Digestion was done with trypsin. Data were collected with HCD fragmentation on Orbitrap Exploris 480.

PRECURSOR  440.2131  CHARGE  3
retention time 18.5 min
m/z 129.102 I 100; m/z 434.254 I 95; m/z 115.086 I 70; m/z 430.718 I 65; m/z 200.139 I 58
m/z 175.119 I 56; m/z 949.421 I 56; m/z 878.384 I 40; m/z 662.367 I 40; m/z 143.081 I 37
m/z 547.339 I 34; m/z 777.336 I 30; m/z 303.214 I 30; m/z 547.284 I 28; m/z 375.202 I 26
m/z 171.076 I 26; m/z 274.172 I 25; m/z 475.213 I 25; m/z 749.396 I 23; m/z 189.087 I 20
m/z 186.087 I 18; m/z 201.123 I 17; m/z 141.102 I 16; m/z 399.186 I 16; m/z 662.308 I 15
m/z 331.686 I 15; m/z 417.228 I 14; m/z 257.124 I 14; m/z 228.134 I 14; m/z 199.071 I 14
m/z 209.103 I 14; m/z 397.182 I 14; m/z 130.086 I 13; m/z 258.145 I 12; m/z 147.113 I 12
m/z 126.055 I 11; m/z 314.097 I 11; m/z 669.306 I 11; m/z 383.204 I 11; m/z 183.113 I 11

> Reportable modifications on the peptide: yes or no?
None to report.

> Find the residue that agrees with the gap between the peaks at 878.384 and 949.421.
It works out to 71.037, which fits alanine (A) (residue mass 71.037).

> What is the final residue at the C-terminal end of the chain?
It is lysine (K).

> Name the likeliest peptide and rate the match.
1) AANIATDDERDK 0.99

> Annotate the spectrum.
129.102	y1-H2O
115.086	a2
949.421	y8
878.384	y7
143.081	b2
777.336	y6
547.284	y4
475.213	y8 2+
662.308	y5
257.124	b3
130.086	y1-NH3
147.113	y1